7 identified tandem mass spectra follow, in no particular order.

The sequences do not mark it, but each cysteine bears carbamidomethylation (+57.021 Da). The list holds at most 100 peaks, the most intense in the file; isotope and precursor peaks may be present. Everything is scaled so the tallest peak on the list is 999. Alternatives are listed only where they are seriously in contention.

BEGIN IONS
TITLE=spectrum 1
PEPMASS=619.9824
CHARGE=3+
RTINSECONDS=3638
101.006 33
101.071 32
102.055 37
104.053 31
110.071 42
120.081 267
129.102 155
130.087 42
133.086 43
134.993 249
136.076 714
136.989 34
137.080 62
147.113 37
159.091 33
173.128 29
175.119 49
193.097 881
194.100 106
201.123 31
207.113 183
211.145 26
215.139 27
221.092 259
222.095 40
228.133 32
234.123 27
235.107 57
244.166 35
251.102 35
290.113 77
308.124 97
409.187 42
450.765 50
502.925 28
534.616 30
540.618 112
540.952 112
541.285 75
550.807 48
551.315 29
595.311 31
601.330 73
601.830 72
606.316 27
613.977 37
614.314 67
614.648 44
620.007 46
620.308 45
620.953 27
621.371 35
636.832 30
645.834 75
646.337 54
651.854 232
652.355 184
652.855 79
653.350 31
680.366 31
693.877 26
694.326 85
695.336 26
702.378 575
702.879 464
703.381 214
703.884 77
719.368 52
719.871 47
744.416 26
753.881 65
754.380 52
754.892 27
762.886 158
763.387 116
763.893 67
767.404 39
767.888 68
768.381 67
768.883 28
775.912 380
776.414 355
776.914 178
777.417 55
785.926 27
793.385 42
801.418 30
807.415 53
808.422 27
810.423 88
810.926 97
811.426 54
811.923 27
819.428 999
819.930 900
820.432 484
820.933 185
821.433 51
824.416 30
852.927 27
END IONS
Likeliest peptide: GYSFTTTAEREIVRDI
Est. probability: 99%
Precursor error: -0.8 ppm
Assignments: 102.055 (immonium E) | 120.081 (immonium F) | 136.076 (immonium Y) | 137.080 (immonium Y iso1) | 193.097 (a2) | 194.100 (a2 iso1) | 207.113 (int(SF-CO)) | 221.092 (b2) | 222.095 (b2 iso1) | 235.107 (int(SF)) | 251.102 (int(YS)) | 290.113 (b3-H2O) | 308.124 (b3) | 450.765 (y7^2+) | 550.807 (y9^2+) | 601.330 (y10^2+) | 601.830 (y10^2+ iso1) | 613.977 (precursor-H2O^3+) | 614.314 (precursor-NH3^3+) | 614.648 (precursor-NH3^3+ iso1) | 651.854 (y11^2+) | 652.355 (y11^2+ iso1) | 652.855 (y11^2+ iso2) | 702.378 (y12^2+) | 702.879 (y12^2+ iso1) | 703.381 (y12^2+ iso2) | 703.884 (y12^2+ iso3) | 767.404 (y13-NH3^2+) | 775.912 (y13^2+) | 776.414 (y13^2+ iso1) | 776.914 (y13^2+ iso2) | 777.417 (y13^2+ iso3) | 810.423 (y14-H2O^2+) | 810.926 (y14-H2O^2+ iso1) | 811.426 (y14-H2O^2+ iso2) | 811.923 (y14-H2O^2+ iso3) | 819.428 (y14^2+) | 819.930 (y14^2+ iso1) | 820.432 (y14^2+ iso2) | 820.933 (y14^2+ iso3)

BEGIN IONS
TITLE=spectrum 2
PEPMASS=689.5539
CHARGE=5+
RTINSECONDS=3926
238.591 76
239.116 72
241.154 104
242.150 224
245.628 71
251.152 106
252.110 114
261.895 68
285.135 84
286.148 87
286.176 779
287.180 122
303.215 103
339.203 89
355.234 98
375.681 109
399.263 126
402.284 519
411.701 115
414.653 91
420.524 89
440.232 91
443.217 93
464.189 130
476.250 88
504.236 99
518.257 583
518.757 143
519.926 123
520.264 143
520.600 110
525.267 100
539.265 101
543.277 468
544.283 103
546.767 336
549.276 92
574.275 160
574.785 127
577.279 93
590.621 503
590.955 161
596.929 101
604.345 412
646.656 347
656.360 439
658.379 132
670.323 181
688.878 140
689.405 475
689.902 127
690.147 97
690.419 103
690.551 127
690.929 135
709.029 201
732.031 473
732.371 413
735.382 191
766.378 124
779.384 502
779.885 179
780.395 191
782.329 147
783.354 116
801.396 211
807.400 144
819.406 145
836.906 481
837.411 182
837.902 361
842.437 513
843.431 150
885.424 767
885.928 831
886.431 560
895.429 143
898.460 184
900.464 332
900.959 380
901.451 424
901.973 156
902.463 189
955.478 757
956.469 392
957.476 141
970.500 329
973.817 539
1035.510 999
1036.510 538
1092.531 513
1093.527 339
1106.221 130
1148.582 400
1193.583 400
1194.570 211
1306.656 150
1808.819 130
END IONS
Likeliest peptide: TALLQPHDRIMGLDLPDGGHLTHGYMSDVKR
Est. probability: 90%
Precursor error: +2.7 ppm; From protein: Serine hydroxymethyltransferase, mitochondrial (SHMT2, P34897)
Assignments: 252.110 (int(GGH)) | 286.176 (b3) | 287.180 (b3 iso1) | 303.215 (y2) | 339.203 (int(LQP)) | 355.234 (int(LLQ)) | 399.263 (b4) | 402.284 (y3) | 464.189 (int(PDGGH)) | 519.926 (y14^3+) | 520.264 (y14^3+ iso1) | 520.600 (y14^3+ iso2) | 546.767 (y9^2+) | 577.279 (int(PDGGHL)) | 590.621 (y16^3+) | 590.955 (y16^3+ iso1) | 604.345 (y5) | 735.382 (y6) | 779.384 (y14^2+) | 779.885 (y14^2+ iso1) | 836.906 (y15^2+) | 837.411 (y15^2+ iso1) | 885.424 (y16^2+) | 885.928 (y16^2+ iso1) | 886.431 (y16^2+ iso2) | 898.460 (y7) | 955.478 (y8) | 1092.531 (y9) | 1093.527 (y9 iso1) | 1148.582 (precursor^3+) | 1193.583 (y10) | 1306.656 (y11)

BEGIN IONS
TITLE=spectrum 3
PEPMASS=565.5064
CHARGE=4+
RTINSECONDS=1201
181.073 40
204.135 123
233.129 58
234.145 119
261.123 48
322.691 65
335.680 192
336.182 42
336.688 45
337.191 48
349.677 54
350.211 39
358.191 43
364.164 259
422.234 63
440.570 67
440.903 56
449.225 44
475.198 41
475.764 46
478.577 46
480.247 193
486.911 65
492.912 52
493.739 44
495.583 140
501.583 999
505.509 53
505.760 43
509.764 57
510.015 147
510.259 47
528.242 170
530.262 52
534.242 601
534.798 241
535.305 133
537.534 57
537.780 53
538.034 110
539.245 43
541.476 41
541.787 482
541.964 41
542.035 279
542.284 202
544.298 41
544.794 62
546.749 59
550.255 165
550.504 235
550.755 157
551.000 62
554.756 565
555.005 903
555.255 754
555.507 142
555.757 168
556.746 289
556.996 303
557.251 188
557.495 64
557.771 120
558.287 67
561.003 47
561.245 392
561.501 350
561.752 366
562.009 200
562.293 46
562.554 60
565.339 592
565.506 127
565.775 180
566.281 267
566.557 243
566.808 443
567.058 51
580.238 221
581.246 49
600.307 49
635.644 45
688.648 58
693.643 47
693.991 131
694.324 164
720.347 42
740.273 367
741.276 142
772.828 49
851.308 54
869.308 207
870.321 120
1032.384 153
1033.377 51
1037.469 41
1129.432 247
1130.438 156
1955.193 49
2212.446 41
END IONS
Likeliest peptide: [Carbamyl]-HQRIHTGEKPYECSECGK
Est. probability: 85%
Other candidates: [Carbamyl]-HQRLHTGEKPYECSECGK (10%)
Precursor error: +0.4 ppm
Assignments, assuming the first: 181.073 (b1) | 204.135 (y2) | 349.677 (b5-NH3^2+) | 358.191 (b5^2+) | 364.164 (y3) | 475.198 (y4-H2O) | 561.003 (precursor-H2O^4+) | 561.245 (y14^3+) | 565.506 (precursor^4+) | 580.238 (y5) | 581.246 (y5 iso1) | 693.643 (y17^3+) | 740.273 (y6) | 741.276 (y6 iso1) | 772.828 (y13^2+) | 851.308 (y7-H2O) | 869.308 (y7) | 1032.384 (y8) | 1129.432 (y9) | 1130.438 (y9 iso1)

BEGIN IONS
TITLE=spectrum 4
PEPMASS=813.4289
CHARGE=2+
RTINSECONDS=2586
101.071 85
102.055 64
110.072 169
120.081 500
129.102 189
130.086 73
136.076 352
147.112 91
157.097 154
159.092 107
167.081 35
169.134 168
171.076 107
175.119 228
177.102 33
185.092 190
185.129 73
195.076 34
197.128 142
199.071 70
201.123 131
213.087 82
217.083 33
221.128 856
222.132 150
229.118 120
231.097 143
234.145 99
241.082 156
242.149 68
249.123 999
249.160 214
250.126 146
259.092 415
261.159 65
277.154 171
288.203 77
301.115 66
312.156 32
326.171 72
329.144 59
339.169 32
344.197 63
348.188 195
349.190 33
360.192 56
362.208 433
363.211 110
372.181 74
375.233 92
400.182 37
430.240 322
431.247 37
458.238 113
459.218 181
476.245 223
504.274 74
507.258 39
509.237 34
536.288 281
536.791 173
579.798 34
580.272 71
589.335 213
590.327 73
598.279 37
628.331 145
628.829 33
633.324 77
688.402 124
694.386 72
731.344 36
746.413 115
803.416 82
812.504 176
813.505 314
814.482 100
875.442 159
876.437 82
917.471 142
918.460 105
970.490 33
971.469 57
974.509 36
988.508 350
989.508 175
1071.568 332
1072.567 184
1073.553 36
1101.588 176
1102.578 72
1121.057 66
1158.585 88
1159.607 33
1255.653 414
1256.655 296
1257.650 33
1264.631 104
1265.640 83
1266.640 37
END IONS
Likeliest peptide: TFLYLANDVIQNSK
Est. probability: 99%
Precursor error: -1.7 ppm
Assignments: 101.071 (immonium Q) | 120.081 (immonium F) | 129.102 (y1-H2O) | 130.086 (y1-NH3) | 136.076 (immonium Y) | 147.112 (y1) | 185.129 (int(LA)) | 221.128 (a2) | 222.132 (a2 iso1) | 234.145 (y2) | 242.149 (int(IQ)) | 249.123 (b2) | 249.160 (int(LY-CO)) | 250.126 (b2 iso1) | 261.159 (int(FL)) | 277.154 (int(LY)) | 301.115 (int(AND)) | 329.144 (int(NDV)) | 344.197 (b3-H2O) | 348.188 (y3) | 349.190 (y3 iso1) | 362.208 (b3) | 363.211 (b3 iso1) | 400.182 (int(ANDV)) | 458.238 (y4-H2O) | 459.218 (y4-NH3) | 476.245 (y4) | 507.258 (b4-H2O) | 589.335 (y5) | 688.402 (y6) | 803.416 (y7) | 917.471 (y8) | 970.490 (y9-H2O) | 971.469 (y9-NH3) | 988.508 (y9) | 989.508 (y9 iso1) | 1101.588 (y10) | 1264.631 (y11) | 1265.640 (y11 iso1) | 1266.640 (y11 iso2)

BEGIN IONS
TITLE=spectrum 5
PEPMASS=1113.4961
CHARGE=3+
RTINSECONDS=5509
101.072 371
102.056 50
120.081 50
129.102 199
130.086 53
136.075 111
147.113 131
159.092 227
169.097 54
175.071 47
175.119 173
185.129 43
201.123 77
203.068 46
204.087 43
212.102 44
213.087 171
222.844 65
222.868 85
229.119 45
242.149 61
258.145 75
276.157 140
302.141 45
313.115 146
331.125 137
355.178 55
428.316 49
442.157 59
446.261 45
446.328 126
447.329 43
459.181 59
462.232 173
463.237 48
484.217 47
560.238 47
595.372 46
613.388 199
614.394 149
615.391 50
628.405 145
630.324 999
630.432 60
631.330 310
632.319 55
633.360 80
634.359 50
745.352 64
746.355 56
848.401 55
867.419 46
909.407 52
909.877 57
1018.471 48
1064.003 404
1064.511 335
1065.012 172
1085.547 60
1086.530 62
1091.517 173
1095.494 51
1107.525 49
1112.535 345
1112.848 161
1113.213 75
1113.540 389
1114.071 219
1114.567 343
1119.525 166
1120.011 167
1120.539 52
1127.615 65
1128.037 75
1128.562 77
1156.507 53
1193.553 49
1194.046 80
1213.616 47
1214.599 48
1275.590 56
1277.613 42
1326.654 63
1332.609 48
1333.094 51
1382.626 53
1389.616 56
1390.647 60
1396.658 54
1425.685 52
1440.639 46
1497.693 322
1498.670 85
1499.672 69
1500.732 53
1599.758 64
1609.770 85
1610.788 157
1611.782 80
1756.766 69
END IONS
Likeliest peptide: DSQQTNDYMQPEEDWDRDLLLDPAWEK isolated at M+1
Est. probability: 85%
Other candidates: another sequence or form (15%)
From protein: Alpha-actinin-1 (ACTN1, P12814)
Assignments: 101.072 (immonium Q) | 102.056 (immonium E) | 129.102 (y1-H2O) | 130.086 (y1-NH3) | 136.075 (immonium Y) | 147.113 (y1) | 159.092 (immonium W) | 175.071 (a2) | 203.068 (b2) | 258.145 (y2-H2O) | 276.157 (y2) | 313.115 (b3-H2O) | 331.125 (b3) | 355.178 (int(PAW)) | 442.157 (b4-NH3) | 459.181 (b4) | 462.232 (y3) | 463.237 (y3 iso1) | 484.217 (int(PAWE)) | 560.238 (b5) | 630.324 (y5) | 631.330 (y5 iso1) | 745.352 (y6) | 746.355 (y6 iso1) | 1064.003 (y17^2+) | 1064.511 (y17^2+ iso1) | 1065.012 (y17^2+ iso2) | 1119.525 (y18-NH3^2+) | 1128.037 (y18^2+) | 1193.553 (y19^2+) | 1194.046 (y19^2+ iso1) | 1332.609 (y21^2+) | 1389.616 (y22^2+)

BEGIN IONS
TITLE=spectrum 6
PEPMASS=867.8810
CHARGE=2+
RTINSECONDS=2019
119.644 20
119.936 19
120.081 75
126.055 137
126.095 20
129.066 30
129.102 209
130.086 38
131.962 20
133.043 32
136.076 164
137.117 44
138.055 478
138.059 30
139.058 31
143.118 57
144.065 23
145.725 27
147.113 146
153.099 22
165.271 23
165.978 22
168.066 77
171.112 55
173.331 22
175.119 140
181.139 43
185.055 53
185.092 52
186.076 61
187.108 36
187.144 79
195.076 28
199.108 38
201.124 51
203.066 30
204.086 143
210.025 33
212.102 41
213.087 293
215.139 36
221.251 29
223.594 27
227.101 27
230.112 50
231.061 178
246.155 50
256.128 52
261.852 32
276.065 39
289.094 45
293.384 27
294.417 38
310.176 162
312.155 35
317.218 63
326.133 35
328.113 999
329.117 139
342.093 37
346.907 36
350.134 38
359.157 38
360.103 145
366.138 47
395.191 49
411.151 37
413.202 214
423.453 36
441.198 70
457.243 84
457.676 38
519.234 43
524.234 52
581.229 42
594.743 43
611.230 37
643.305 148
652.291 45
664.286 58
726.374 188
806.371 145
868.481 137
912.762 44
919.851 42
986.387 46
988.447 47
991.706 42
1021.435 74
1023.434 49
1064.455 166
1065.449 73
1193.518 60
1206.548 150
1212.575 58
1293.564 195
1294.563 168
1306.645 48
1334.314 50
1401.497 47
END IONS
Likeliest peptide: PDDITQEEYGEFYK isolated at M+1
Est. probability: 90%
From protein: Heat shock protein HSP 90-beta (HSP90AB1, P08238)
Assignments: 120.081 (immonium F) | 129.102 (y1-H2O) | 130.086 (y1-NH3) | 136.076 (immonium Y) | 147.113 (y1) | 185.092 (a2) | 195.076 (b2-H2O) | 213.087 (b2) | 310.176 (y2) | 328.113 (b3) | 329.117 (b3 iso1) | 350.134 (int(EYG)) | 359.157 (int(TQE)) | 413.202 (a4) | 441.198 (b4) | 457.243 (y3) | 524.234 (b5-H2O) | 643.305 (y5) | 652.291 (b6-H2O) | 806.371 (y6) | 1064.455 (y8) | 1065.449 (y8 iso1) | 1293.564 (y10) | 1294.563 (y10 iso1)

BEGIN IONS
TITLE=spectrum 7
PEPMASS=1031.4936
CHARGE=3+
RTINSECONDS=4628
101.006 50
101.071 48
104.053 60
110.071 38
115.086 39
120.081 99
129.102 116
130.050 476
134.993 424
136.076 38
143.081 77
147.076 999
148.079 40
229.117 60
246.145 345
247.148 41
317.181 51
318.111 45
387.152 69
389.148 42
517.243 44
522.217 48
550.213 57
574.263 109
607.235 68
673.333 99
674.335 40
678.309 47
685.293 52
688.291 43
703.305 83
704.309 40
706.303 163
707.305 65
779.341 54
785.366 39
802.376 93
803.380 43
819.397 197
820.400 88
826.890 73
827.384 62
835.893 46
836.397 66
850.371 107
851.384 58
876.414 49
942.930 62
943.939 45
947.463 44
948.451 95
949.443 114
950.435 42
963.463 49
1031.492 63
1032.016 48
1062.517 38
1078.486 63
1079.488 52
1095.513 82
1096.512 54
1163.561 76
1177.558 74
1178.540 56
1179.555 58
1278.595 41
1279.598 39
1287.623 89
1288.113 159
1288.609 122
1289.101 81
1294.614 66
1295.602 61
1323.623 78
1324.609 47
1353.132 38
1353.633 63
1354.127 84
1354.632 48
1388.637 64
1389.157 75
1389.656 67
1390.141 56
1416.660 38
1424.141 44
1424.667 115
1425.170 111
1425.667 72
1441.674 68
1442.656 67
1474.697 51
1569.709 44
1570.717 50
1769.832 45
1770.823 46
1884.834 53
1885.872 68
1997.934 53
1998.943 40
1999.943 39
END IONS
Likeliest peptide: AAEDYGVIKTDMFQTVDLFEGKDMAAVQ
Est. probability: 99%
Precursor error: +2.3 ppm; From protein: Transgelin (TAGLN, Q01995)
Assignments: 101.071 (immonium Q) | 104.053 (immonium M) | 115.086 (a2) | 120.081 (immonium F) | 130.050 (y1-NH3) | 136.076 (immonium Y) | 143.081 (b2) | 147.076 (y1) | 148.079 (y1 iso1) | 229.117 (y2-NH3) | 246.145 (y2) | 247.148 (y2 iso1) | 317.181 (y3) | 318.111 (int(DMA)) | 387.152 (b4) | 389.148 (int(DMAA)) | 522.217 (a5) | 550.213 (b5) | 607.235 (b6) | 678.309 (a7) | 688.291 (b7-H2O) | 706.303 (b7) | 707.305 (b7 iso1) | 785.366 (b14^2+) | 802.376 (y8-NH3) | 803.380 (y8-NH3 iso1) | 819.397 (b8) | 820.400 (b8 iso1) | 826.890 (b15-H2O^2+) | 827.384 (b15-H2O^2+ iso1) | 835.893 (b15^2+) | 836.397 (b15^2+ iso1) | 876.414 (b16-H2O^2+) | 942.930 (b17^2+) | 948.451 (y9) | 1031.492 (precursor^3+) | 1078.486 (y10-NH3) | 1079.488 (y10-NH3 iso1) | 1095.513 (y10) | 1096.512 (y10 iso1) | 1163.561 (b11) | 1278.595 (b23-H2O^2+) | 1287.623 (b23^2+) | 1294.614 (b12) | 1323.623 (y12) | 1353.132 (b24^2+) | 1353.633 (b24^2+ iso1) | 1354.127 (b24^2+ iso2) | 1354.632 (b24^2+ iso3) | 1388.637 (b25^2+) | 1424.141 (b26^2+) | 1424.667 (b13-NH3) | 1425.667 (b13-NH3 iso1) | 1441.674 (b13) | 1569.709 (b14) | 1570.717 (b14 iso1) | 1769.832 (b16) | 1770.823 (b16 iso1) | 1884.834 (b17) | 1997.934 (b18) | 1998.943 (b18 iso1) | 1999.943 (b18 iso2)

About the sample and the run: The sample was prepared from Homo sapiens. Fragmentation mode: HCD.